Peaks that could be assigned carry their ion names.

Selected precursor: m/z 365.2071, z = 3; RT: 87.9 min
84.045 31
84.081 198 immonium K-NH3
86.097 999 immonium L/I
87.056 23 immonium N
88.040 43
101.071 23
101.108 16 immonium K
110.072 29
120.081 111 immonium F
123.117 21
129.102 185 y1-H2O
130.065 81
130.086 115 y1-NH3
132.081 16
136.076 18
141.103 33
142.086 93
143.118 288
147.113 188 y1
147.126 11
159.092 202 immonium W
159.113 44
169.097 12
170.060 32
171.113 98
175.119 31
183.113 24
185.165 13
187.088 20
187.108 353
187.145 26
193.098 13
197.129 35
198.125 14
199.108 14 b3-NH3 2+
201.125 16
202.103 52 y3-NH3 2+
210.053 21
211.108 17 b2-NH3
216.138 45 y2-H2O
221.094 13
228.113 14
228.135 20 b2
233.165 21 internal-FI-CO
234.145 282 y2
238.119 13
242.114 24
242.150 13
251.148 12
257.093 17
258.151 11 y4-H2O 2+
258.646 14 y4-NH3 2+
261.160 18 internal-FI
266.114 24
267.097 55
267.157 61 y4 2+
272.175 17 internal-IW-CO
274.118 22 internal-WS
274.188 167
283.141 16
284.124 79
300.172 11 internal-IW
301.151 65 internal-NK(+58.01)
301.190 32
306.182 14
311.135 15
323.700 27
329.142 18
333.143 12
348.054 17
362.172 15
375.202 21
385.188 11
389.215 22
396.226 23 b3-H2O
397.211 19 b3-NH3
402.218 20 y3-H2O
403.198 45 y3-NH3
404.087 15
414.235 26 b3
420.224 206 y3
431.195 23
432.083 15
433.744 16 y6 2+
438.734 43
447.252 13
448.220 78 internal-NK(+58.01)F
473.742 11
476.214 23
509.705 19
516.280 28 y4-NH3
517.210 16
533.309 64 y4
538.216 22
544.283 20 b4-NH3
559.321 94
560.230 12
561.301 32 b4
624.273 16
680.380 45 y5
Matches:
1) LNK(+58.01)FIWSK (0.75)

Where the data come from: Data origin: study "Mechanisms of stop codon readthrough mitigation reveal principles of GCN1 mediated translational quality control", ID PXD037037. Species listed for the study: Caenorhabditis elegans and Homo sapiens. Peptides were produced with trypsin as the protease. How were the spectra acquired? On Q Exactive HF, using HCD.